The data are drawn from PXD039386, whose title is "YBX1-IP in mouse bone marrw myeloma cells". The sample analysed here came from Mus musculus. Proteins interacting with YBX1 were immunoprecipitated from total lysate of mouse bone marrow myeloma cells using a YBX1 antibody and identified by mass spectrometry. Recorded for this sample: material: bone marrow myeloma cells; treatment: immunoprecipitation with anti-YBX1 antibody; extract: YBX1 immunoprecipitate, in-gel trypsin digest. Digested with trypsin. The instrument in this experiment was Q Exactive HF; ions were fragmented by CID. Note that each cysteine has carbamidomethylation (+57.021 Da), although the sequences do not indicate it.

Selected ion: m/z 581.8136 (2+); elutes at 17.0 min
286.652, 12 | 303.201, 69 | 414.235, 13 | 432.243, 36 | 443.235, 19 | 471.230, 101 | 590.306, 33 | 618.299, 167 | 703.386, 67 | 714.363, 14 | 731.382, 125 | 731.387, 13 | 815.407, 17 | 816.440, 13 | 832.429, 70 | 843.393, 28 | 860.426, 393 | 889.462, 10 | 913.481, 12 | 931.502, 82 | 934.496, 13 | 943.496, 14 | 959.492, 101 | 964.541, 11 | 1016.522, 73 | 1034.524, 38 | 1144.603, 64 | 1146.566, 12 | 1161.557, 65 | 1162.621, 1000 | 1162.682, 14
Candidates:
#1 RANEFLEVGK - high
Chemical formula: C51H83N15O16; Monoisotopic mass: 1161.6142 Da; Mass error: -1.4 ppm; Backbone bonds with an ion: 6 of 9; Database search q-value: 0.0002; Source protein: Eukaryotic translation initiation factor 3 subunit A (Eif3a, P23116); Protein positions: 14-23; Species: Mus musculus; Precursor neutral mass: 1161.613 Da
Explained peaks: y3 +VGK at 303.201, y4 +E at 432.243, b4 at 471.230, b5 +F at 618.299, b6 +L at 731.382, b7 +E at 860.426, b8 +V at 959.492, b9 +G at 1016.522, y4-18 at 414.235, b6-17 at 714.363, b7-17 at 843.393, a4 at 443.235, a5 at 590.306, a6 at 703.386, a7 at 832.429, a8 at 931.502, precursor at 1162.621